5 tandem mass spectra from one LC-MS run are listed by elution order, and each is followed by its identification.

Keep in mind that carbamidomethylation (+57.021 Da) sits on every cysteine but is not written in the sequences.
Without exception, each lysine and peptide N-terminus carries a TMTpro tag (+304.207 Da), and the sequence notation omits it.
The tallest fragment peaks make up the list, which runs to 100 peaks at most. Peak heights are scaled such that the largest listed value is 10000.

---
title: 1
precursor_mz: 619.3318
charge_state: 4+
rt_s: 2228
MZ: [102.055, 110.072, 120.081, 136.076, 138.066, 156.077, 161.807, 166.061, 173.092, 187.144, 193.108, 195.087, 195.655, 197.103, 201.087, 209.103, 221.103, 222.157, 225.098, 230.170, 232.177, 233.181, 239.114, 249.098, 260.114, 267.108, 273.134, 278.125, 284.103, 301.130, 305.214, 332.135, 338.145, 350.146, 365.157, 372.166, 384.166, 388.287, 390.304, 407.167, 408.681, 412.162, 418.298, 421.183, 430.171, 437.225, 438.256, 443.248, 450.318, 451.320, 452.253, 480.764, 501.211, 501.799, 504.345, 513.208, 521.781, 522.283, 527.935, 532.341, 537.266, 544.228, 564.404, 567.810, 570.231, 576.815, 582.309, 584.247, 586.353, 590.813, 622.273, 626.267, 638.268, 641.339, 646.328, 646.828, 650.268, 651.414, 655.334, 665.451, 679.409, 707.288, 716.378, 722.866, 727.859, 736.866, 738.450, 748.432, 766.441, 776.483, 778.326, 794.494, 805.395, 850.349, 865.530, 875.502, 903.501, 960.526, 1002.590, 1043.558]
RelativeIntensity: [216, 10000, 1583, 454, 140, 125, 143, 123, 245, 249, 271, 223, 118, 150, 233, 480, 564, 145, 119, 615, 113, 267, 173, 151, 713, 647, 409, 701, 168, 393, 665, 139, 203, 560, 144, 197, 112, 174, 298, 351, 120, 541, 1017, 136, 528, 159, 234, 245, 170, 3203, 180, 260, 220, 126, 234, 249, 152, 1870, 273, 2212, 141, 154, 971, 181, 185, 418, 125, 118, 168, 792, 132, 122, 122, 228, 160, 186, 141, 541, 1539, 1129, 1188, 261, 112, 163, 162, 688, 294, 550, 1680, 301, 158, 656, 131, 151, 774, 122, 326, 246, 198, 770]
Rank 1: LNFSHGT(-h2o)HEYHAETIK, probable
Formula: C100[13C]14H170N26[15N]4O31
Error: -0.7 ppm
Assigned peaks:
Imm-E: 102.06
Imm-H: 110.07
Imm-F: 120.08
Imm-Y: 136.08
int. AE-CO: 173.09
int. T(-h2o)H-CO: 193.11
int. HG: 195.09
int. SH-CO: 197.10
int. AE: 201.09
int. HA: 209.10
int. T(-h2o)H: 221.10
int. SH: 225.10
int. HE-CO: 239.11
int. HE-H2O: 249.10
int. HGT(-h2o)-H2O: 260.11
int. HE: 267.11
int. YH-CO: 273.13
int. HGT(-h2o): 278.13
int. YH: 301.13
tag ion: 305.21
int. T(-h2o)HE-H2O: 332.14
int. HAE: 338.15
int. T(-h2o)HE: 350.15
int. SHGT(-h2o): 365.16
int. FSH: 372.17
a1+: 390.30
int. GT(-h2o)HE: 407.17
int. HEY-H2O: 412.16
b1+: 418.30
int. HEY: 430.17
b9+++: 437.23
b5-H2O++: 443.25
y1+: 451.32
b5++: 452.25
b6++: 480.76
int. EYHA: 501.21
y6++: 501.80
a2+: 504.35
int. T(-h2o)HEY: 513.21
b7++: 522.28
b2+: 532.34
b11+++: 537.27
y2+: 564.40
b8++: 590.81
b9-H2O++: 646.33
b9-H2O++ iso1: 646.83
a3+: 651.41
b9++: 655.33
y3+: 665.45
b3+: 679.41
y9++: 716.38
b10-H2O++: 727.86
b10++: 736.87
a4+: 738.45
b4-H2O+: 748.43
b4+: 766.44
y4-H2O+: 776.48
y4+: 794.49
b11++: 805.40
y5+: 865.53
a5+: 875.50
b5+: 903.50
b6+: 960.53
y6+: 1002.59
b7+: 1043.56

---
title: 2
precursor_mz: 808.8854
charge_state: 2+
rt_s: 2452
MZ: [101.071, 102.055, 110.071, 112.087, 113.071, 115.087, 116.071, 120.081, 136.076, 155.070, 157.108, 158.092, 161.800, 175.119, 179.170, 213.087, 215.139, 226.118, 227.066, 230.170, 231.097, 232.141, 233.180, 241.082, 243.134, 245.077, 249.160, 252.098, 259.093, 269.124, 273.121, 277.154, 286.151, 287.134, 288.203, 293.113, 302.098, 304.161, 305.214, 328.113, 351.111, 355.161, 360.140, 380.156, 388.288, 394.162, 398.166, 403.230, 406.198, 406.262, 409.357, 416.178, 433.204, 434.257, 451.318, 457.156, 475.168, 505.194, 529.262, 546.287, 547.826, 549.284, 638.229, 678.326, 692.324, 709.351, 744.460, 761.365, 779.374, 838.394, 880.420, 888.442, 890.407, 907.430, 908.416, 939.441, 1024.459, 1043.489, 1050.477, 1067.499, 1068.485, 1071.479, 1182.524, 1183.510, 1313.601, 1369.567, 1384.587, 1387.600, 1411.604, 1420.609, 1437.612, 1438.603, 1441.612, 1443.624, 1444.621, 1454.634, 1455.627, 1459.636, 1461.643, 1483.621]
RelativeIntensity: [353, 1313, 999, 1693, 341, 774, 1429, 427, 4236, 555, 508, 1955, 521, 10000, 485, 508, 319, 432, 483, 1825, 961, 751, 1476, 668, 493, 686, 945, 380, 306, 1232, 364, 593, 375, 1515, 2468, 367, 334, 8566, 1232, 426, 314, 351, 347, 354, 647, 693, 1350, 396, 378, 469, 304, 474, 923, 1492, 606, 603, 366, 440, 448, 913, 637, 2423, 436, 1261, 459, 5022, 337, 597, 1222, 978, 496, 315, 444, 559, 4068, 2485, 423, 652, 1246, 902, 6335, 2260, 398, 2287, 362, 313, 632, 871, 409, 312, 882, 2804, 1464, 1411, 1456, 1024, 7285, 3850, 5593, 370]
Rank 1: EDQ(deam)TEYLEER, secure
Formula: C62[13C]7H106N14[15N]2O28
Error: +1.5 ppm
Assigned peaks:
Imm-E: 102.06
Imm-R-NH3: 112.09
Imm-Y: 136.08
y1-H2O+: 157.11
y1-NH3+: 158.09
y1+: 175.12
int. Q(deam)T-H2O: 213.09
int. LE-CO: 215.14
int. Q(deam)T: 231.10
int. EE-H2O: 241.08
int. LE: 243.13
int. DQ(deam): 245.08
int. YL-CO: 249.16
int. EE: 259.09
int. YL: 277.15
y2-H2O+: 286.15
y2-NH3+: 287.13
int. EY: 293.11
y2+: 304.16
tag ion: 305.21
int. Q(deam)TE: 360.14
int. TEY: 394.16
int. EYL: 406.20
a1+: 406.26
y3-NH3+: 416.18
y3+: 433.20
b1+: 434.26
int. DQ(deam)TE: 475.17
y4-NH3+: 529.26
y4+: 546.29
b2+: 549.28
b3+: 678.33
y5-NH3+: 692.32
y5+: 709.35
b4-H2O+: 761.37
b4+: 779.37
y6+: 838.39
a5+: 880.42
b5-H2O+: 890.41
b5+: 908.42
y7+: 939.44
a6+: 1043.49
y8-H2O+: 1050.48
y8+: 1068.49
b6+: 1071.48
y9+: 1183.51
b8+: 1313.60

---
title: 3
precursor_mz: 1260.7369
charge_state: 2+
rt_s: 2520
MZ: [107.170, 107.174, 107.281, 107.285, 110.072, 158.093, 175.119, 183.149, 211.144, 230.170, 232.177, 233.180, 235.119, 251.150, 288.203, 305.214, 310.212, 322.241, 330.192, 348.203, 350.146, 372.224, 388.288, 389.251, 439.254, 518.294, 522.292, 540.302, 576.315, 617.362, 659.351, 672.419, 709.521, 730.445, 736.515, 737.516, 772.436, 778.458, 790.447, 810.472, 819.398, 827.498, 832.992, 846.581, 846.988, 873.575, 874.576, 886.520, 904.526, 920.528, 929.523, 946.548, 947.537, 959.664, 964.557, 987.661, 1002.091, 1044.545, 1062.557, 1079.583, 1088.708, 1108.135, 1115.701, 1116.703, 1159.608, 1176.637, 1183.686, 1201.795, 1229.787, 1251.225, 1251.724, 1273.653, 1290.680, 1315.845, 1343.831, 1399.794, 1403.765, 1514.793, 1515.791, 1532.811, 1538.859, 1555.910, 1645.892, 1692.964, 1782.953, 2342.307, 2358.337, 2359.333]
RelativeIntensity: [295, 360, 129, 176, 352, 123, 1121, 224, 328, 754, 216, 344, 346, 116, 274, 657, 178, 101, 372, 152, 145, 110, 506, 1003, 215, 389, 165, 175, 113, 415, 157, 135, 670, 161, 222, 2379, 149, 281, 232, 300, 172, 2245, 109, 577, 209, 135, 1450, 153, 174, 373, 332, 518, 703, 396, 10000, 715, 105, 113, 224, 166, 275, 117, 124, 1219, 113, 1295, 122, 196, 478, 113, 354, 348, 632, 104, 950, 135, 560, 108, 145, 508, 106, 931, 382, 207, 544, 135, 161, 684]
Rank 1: KHLEINPDHPIVETLR via the M+1 peak, secure
Formula: C101[13C]14H189N27[15N]4O31
Assigned peaks:
Imm-H: 110.07
y1-NH3+: 158.09
y1+: 175.12
int. PI-CO: 183.15
int. PI: 211.14
int. HP: 235.12
int. HL: 251.15
y2+: 288.20
tag ion: 305.21
int. PIV: 310.21
int. HPI: 348.20
int. PDH: 350.15
y3-NH3+: 372.22
y3+: 389.25
int. PIVE: 439.25
y4+: 518.29
int. PIVET: 540.30
y5+: 617.36
int. PDHPIV: 659.35
a1+: 709.52
y6+: 730.45
b1+: 737.52
b8++: 778.46
y7-NH3+: 810.47
y7+: 827.50
a2+: 846.58
b9++: 846.99
b2+: 874.58
y8-H2O+: 946.55
y8-NH3+: 947.54
a3+: 959.66
y8+: 964.56
b3+: 987.66
y9-NH3+: 1062.56
y9+: 1079.58
a4+: 1088.71
b4+: 1116.70
y10-NH3+: 1159.61
y10+: 1176.64
a5+: 1201.80
b5+: 1229.79
p-H2O++: 1251.23
p-NH3++: 1251.72
y11-NH3+: 1273.65
y11+: 1290.68
b6+: 1343.83
y12+: 1403.77
y13-H2O+: 1514.79
y13-NH3+: 1515.79
y13+: 1532.81
b8+: 1555.91
y14+: 1645.89
b9+: 1692.96
y15+: 1782.95

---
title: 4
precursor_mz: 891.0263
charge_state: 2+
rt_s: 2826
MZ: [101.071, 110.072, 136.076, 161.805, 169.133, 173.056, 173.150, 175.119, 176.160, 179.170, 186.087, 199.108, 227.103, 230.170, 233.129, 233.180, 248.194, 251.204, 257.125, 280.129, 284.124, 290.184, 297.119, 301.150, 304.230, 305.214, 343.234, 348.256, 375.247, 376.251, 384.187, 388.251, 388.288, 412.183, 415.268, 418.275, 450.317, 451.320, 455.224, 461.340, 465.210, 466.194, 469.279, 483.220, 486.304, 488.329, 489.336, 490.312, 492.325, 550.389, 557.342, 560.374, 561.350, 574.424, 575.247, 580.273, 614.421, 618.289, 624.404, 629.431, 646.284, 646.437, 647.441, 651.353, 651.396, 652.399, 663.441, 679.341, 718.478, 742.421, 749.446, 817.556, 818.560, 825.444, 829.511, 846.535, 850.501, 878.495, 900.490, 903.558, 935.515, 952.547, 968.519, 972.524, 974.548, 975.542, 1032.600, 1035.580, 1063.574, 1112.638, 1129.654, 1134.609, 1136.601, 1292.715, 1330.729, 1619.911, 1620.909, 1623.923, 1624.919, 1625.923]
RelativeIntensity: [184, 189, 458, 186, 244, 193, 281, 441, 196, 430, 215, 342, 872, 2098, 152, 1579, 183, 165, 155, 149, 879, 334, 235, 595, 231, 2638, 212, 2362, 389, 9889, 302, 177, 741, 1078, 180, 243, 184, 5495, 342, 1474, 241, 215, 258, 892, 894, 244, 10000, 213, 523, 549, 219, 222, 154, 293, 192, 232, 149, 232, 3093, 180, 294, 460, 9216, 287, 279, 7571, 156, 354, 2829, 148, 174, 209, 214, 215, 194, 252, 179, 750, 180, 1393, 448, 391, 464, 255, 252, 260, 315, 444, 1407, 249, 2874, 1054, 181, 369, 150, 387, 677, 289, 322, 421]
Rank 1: ALYPEGQAPVK, secure
Formula: C70[13C]14H135N15[15N]4O22
Error: +0.0 ppm
Termini: one end was not made by the enzyme
Assigned peaks:
Imm-Q: 101.07
Imm-Y: 136.08
int. GQ: 186.09
int. PE-CO: 199.11
int. PE: 227.10
int. GQA: 257.13
int. PEG: 284.12
tag ion: 305.21
a1+: 348.26
b1+: 376.25
int. PEGQ: 412.18
y1+: 451.32
a2+: 461.34
int. PEGQA: 483.22
b2+: 489.34
y2+: 550.39
int. PEGQAP: 580.27
a3+: 624.40
y3-H2O+: 629.43
y3+: 647.44
b3+: 652.40
y4+: 718.48
b4+: 749.45
y5-NH3+: 829.51
y5+: 846.54
a5+: 850.50
b5+: 878.50
y6+: 903.56
b6+: 935.52
y7+: 1032.60
a7+: 1035.58
b7+: 1063.57
y8+: 1129.65
b8+: 1134.61
y9+: 1292.72
b10+: 1330.73

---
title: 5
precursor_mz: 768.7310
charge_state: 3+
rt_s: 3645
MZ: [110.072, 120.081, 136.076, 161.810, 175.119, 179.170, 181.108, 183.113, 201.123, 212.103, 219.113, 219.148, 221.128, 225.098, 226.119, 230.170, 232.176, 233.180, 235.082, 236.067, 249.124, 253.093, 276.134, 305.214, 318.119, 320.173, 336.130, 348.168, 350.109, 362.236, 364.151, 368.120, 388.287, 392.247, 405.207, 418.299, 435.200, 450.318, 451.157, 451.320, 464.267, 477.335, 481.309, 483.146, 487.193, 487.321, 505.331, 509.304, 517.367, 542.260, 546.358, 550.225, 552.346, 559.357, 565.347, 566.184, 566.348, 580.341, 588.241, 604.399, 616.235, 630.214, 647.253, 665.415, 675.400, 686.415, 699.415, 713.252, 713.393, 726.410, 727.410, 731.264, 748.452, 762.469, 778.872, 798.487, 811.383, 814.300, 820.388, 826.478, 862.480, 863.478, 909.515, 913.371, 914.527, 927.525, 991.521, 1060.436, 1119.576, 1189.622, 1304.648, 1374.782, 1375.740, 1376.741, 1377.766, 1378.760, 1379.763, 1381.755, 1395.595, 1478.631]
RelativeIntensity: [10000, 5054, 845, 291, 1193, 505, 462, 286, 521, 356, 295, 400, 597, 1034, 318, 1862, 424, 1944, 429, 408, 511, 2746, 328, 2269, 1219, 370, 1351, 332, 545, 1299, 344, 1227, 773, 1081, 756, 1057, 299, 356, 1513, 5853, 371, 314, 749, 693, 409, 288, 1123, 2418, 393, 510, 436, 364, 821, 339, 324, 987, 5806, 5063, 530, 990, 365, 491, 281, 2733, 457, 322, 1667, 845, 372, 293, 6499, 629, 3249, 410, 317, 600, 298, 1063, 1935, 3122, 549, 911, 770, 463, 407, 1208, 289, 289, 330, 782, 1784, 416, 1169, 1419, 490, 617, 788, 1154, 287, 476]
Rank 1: GFAFVTFDDHDT(-h2o)VDK, probable
Formula: C94[13C]14H156N20[15N]4O31
Error: -0.3 ppm
Assigned peaks:
Imm-H: 110.07
Imm-F: 120.08
int. T(-h2o)V: 183.11
int. VT: 201.12
int. FA: 219.11
int. TF-CO: 221.13
int. DH-CO: 225.10
int. TF: 249.12
int. DH: 253.09
tag ion: 305.21
int. HDT(-h2o)-H2O: 318.12
int. HDT(-h2o): 336.13
b1+: 362.24
int. TFD: 364.15
int. DDH: 368.12
int. HDT(-h2o)V: 435.20
int. DHDT(-h2o): 451.16
y1+: 451.32
a2+: 481.31
int. DDHD: 483.15
b2+: 509.30
a3+: 552.35
y2+: 566.35
b3+: 580.34
y3+: 665.42
a4+: 699.42
b4+: 727.41
y4+: 748.45
b11++: 778.87
a5+: 798.49
b12-H2O++: 811.38
b12++: 820.39
b5+: 826.48
y5+: 863.48
b6-H2O+: 909.52
b6+: 927.53
b8+: 1189.62
b9+: 1304.65

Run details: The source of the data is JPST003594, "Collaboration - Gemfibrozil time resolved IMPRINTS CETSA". The sample originates from Homo sapiens. PC3 cells treated with gemfibrozil or DMSO, heat-challenged at several temperatures, soluble proteins digested, TMT16 labelled and pooled per temperature, fractionated offline, analysed on a Q Exactive. The sample: strain: PC3; fraction: 12. Proteins were proteolysed with trypsin. Acquisition details: instrument Q Exactive, fragmentation HCD.